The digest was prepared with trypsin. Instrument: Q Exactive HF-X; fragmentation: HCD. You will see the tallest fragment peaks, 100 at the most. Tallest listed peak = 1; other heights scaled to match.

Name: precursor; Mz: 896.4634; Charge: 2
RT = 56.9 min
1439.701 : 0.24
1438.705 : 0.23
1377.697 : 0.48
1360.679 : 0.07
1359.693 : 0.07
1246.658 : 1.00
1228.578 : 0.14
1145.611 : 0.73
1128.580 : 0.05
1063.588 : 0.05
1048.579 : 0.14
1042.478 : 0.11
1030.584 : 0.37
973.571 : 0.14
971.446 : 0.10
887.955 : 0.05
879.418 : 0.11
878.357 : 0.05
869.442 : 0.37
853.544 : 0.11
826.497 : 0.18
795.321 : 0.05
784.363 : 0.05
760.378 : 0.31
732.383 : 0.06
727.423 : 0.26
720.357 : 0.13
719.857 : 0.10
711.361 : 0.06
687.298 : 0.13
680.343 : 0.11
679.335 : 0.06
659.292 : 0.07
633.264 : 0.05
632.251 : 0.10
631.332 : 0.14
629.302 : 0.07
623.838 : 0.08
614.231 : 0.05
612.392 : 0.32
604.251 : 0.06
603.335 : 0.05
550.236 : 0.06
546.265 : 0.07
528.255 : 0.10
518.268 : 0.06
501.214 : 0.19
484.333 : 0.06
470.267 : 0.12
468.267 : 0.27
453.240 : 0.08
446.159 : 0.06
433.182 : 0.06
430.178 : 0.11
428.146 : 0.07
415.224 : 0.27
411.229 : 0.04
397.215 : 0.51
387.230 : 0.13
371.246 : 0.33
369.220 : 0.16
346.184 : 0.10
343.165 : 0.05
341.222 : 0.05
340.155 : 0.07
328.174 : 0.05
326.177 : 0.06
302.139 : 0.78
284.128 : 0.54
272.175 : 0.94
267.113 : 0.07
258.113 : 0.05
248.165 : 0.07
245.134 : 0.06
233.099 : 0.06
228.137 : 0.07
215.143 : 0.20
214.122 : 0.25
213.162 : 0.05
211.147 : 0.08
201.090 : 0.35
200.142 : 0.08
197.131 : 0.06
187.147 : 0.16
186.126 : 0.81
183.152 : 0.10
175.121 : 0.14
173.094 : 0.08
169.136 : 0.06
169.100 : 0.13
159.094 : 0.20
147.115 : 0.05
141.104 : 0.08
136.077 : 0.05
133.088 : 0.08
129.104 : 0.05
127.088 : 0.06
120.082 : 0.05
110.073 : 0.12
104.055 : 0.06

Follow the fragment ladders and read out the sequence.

Neutral precursor mass: 1790.912 Da, from m/z 896.4634 at charge 2+.

y ions: C-terminus first, starting mass water plus a proton (19.018):
y1 175.121: +156.103 = R
y2 272.175: +97.054 = P
y3 371.246: +99.071 = V
y4 484.333: +113.087 = L/I
y5 612.392: +128.059 = Q
y6 727.423: +115.031 = D
y7 826.497: +99.074 = V
y9 1030.584: +204.087 = a mass that would fit F + G
y10 1145.611: +115.027 = maybe D
y11 1246.658: +101.047 = T
y12 1377.697: +131.039 = M
How far from the last y ion to MH+? 414.22 = a gap (residues unknown)

Here is the b series, read from the N-terminus and starting from a proton (1.007):
b2 201.090: +200.083 = a mass that would fit A + E
b3 302.139: +101.049 = T
b4 415.224: +113.085 = L/I
b5 546.265: +131.041 = M

That gives [200.083 Da]TLMT[115.027 Da][204.087 Da]VDQLVPR; these steps do not settle the rest. L is written for L/I.

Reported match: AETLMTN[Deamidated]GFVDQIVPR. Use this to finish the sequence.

200.083 = AE (calculated 200.080)
115.027 = N[Deamidated] (calculated 115.027)
204.087 = GF (calculated 204.090)
Calculated mass 1790.887 Da; observed 1790.912 Da.

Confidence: firm
Peak annotations: {"immonium M": 104.055, "immonium F": 120.082, "VP-28 internal": 169.136, "a2": 173.094, "y1": 175.121, "TL-28 internal": 187.147, "VP internal": 197.131, "b2": 201.090, "IV internal": 213.162, "TL internal": 215.143, "MT internal": 233.099, "LM internal": 245.134, "y2": 272.175, "b3-18": 284.128, "b3": 302.139, "TLM-18 internal": 328.174, "QIV internal": 341.222, "VDQ internal": 343.165, "TLM internal": 346.184, "y3": 371.246, "a4": 387.230, "b4-18": 397.215, "b4": 415.224, "y4": 484.333, "a5": 518.268, "b5-18": 528.255, "b5": 546.265, "y5": 612.392, "y11^2": 623.838, "b6-18": 629.302, "y12-18^2": 680.343, "y6": 727.423, "y7": 826.497, "precursor-17^2": 887.955, "y9": 1030.584, "y10-17": 1128.580, "y10": 1145.611, "y11": 1246.658, "y12-18": 1359.693, "y12-17": 1360.679, "y12": 1377.697}